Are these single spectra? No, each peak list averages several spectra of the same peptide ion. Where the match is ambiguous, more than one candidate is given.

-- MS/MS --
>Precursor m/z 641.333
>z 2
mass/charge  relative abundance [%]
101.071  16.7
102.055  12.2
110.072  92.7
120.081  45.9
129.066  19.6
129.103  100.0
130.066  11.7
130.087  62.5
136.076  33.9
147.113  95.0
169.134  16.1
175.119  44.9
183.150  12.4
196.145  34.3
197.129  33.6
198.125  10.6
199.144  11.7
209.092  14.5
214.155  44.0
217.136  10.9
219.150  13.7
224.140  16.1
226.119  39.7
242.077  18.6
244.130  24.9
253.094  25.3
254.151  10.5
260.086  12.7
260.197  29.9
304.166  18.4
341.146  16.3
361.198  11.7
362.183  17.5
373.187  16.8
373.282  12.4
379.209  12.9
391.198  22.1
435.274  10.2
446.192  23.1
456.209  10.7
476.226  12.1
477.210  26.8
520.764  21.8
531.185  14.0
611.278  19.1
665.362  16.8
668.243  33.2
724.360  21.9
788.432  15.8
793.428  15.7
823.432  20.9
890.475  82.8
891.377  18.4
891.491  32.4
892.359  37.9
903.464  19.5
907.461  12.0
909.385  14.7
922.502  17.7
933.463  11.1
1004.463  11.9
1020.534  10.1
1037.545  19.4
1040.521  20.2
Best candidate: QIHDWNDLIK
Estimated probability: 0.99
Modifications: none | Chemical formula: C58H88N16O17 | Calculated mass: 1280.6513 Da | Matched intensity: 46% | Source protein: Sulfate-binding protein (sbp, P0AG78)
Annotated peaks: 101.071 -> a1, 110.072 -> imm H, 129.103 -> y1-H2O, 130.087 -> y1-NH3, 147.113 -> y1, 214.155 -> a2, 224.140 -> b2-H2O, 260.197 -> y2, 361.198 -> b3-H2O, 362.183 -> b3-NH3, 373.282 -> y3, 379.209 -> b3, 446.192 -> b7-H2O^2+, 476.226 -> b4-H2O, 477.210 -> b4-NH3, 520.764 -> y8^2+, 531.185 -> internal DWND, 788.432 -> y6, 891.377 -> b7-H2O, 892.359 -> b7-NH3, 903.464 -> y7, 909.385 -> b7, 1004.463 -> b8-H2O, 1040.521 -> y8

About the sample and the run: The sample originates from Escherichia coli. Fragmentation used: HCD.